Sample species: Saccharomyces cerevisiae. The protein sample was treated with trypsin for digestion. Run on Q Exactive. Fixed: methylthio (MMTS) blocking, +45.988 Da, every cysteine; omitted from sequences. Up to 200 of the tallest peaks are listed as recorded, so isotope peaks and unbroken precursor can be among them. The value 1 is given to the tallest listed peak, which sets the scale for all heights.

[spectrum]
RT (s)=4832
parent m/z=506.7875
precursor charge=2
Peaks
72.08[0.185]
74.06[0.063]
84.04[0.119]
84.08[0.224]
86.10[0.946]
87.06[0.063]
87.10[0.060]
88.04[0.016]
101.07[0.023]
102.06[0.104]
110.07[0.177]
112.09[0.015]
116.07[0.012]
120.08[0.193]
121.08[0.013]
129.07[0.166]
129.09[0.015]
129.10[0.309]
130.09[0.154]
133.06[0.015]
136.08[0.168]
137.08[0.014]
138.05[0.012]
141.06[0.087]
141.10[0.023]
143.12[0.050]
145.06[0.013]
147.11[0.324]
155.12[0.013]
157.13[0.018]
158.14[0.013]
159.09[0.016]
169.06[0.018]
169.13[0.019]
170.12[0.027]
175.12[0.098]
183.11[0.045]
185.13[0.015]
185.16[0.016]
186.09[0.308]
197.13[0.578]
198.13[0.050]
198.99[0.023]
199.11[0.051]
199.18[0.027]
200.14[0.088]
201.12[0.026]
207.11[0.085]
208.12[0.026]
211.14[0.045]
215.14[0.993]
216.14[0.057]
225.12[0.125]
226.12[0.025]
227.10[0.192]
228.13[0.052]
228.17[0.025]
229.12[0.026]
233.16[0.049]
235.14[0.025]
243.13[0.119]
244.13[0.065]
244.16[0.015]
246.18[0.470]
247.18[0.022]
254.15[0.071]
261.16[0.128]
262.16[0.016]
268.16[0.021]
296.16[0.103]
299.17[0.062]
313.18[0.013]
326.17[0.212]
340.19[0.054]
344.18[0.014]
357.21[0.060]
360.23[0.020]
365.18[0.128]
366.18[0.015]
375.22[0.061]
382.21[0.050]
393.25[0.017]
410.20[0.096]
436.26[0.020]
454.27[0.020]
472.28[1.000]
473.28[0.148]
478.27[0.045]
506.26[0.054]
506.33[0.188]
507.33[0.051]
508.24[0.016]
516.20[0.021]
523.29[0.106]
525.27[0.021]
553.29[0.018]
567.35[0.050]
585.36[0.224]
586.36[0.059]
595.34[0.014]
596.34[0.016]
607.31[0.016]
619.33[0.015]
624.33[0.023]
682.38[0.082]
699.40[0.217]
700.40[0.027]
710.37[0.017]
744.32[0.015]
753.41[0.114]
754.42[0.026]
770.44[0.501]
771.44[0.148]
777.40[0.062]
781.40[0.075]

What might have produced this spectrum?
{"EIANLPEVK": "confident, 99%"}

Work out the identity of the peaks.
472.28 [y4]; 215.14 [a2]; 86.10 [immonium L/I]; 770.44 [y7]; 246.18 [y2]; 147.11 [y1]; 129.10 [y1-H2O]; 186.09 [internal-AN]; 585.36 [y5]; 84.08 [immonium K-NH3]; 699.40 [y6]; 326.17 [internal-PEV]; 227.10 [internal-PE]; 72.08 [immonium V]; 130.09 [y1-NH3]; 771.44 [y7 iso1]; 473.28 [y4 iso1]; 225.12 [b2-H2O]; 243.13 [b2]; 84.04 [immonium E-H2O]; 753.41 [y7-NH3]; 523.29 [b5-H2O]; 102.06 [a1]; 296.16 [b3-H2O]; 410.20 [b4-H2O]; 200.14 [internal-NL-CO]; 682.38 [y6-NH3]; 87.06 [immonium N]; 299.17 [internal-IAN]; 375.22 [y3]; 357.21 [y3-H2O]; 87.10 [immonium L/I iso1]; 586.36 [y5 iso1]; 216.14 [a2 iso1]; 340.19 [internal-LPE]; 228.13 [internal-NL]; 199.11 [internal-PE-CO]; 567.35 [y5-H2O]; 211.14 [internal-LP]; 700.40 [y6 iso1]; 754.42 [y7-NH3 iso1]; 229.12 [internal-EV]; 201.12 [internal-EV-CO]; 228.17 [y2-H2O]; 247.18 [y2 iso1]; 454.27 [y4-H2O]; 157.13 [internal-IA-CO]; 185.13 [internal-IA]

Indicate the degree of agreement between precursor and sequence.
Taking 506.7873 as the calculated m/z, the error equals +0.4 ppm.